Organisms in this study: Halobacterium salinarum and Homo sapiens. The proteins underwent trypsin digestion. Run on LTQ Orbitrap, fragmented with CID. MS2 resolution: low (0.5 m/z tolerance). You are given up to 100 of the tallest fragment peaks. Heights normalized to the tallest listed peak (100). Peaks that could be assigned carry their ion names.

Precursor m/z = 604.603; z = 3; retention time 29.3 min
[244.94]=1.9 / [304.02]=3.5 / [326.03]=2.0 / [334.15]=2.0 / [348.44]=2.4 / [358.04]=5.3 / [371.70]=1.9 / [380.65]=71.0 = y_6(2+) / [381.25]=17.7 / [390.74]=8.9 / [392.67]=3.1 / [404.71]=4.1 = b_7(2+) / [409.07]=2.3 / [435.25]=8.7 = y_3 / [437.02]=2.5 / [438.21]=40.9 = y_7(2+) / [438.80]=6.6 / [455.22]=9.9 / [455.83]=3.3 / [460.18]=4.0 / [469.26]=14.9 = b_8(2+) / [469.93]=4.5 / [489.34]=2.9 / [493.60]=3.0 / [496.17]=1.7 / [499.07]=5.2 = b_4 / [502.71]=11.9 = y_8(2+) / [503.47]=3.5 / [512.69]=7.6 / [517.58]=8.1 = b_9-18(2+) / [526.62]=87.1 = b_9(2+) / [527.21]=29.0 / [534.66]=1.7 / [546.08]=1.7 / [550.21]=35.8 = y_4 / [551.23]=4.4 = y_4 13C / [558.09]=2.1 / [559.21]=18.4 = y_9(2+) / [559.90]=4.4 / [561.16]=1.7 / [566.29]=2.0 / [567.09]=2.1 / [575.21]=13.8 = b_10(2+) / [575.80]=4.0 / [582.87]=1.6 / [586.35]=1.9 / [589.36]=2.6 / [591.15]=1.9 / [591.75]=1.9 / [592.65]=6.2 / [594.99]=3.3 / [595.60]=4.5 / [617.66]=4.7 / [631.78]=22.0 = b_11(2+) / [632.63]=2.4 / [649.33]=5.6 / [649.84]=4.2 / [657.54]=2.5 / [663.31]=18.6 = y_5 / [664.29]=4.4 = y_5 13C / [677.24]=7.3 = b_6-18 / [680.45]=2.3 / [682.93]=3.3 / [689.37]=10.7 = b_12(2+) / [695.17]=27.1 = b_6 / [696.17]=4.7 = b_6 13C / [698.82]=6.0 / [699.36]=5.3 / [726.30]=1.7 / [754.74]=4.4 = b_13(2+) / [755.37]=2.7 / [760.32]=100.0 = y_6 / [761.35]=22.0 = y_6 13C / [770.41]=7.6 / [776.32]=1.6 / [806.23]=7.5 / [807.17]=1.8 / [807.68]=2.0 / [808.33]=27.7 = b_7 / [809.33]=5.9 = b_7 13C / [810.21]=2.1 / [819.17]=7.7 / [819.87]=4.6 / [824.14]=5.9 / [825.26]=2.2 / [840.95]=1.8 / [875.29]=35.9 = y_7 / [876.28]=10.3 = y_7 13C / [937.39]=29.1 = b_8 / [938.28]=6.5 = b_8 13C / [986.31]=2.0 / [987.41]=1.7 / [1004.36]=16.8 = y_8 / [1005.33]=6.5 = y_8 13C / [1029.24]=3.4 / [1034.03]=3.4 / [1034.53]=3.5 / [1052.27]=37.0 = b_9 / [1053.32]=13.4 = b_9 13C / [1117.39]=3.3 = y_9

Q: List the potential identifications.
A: MDHDPVLEDPIDMER, 0.99

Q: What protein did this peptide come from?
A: Ribonuclease J (rnj, Q9HQI4, Halobacterium salinarum), residues 176 to 190.

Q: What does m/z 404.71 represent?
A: The signal at m/z 404.71 corresponds to b_7(2+), namely the first 7 residues (MDHDPVL), charge 2+.

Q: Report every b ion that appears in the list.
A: b4, b6, b7, b8, b9, b10, b11, b12 and b13.

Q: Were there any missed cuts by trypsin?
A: Count: 0.